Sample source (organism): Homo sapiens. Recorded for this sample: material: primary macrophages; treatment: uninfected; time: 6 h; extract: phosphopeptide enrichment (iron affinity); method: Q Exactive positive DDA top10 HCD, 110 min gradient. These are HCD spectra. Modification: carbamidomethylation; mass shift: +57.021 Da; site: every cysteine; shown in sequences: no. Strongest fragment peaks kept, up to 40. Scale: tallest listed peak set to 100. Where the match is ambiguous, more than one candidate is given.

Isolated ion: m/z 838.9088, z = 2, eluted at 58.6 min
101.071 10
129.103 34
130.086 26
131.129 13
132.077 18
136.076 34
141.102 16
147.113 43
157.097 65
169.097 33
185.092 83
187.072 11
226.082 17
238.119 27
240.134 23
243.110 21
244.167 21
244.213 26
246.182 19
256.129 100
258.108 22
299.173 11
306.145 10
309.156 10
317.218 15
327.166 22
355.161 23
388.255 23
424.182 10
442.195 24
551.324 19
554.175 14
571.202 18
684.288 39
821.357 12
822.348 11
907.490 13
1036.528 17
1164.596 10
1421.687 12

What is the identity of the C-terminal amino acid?
K, that is, lysine.

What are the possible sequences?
{"SPAADAQEENLYAAVK": 0.99}

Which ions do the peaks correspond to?
imm Q 101.071 | y1-18 129.103 | y1-17 130.086 | imm Y 136.076 | int. PA-28 141.102 | y1 147.113 | a2 157.097 | int. PA 169.097 | b2 185.092 | int. AD 187.072 | b3-18 238.119 | int. PAA 240.134 | y2 246.182 | b3 256.129 | int. QE 258.108 | a4 299.173 | int. YAA 306.145 | b4-18 309.156 | y3 317.218 | b4 327.166 | int. PAAD 355.161 | y4 388.255 | b5-18 424.182 | b5 442.195 | y5 551.324 | y8 907.490 | y9 1036.528 | y10 1164.596 | y13 1421.687

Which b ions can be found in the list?
b2, b3, b4 and b5.

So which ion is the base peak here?
m/z 256.129 represents b3, namely the first 3 residues (SPA), charge 1+.

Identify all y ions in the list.
y1, y2, y3, y4, y5, y8, y9, y10 and y13.

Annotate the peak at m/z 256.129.
m/z 256.129 is assigned as b3, that is, the first 3 residues (SPA), charge 1+.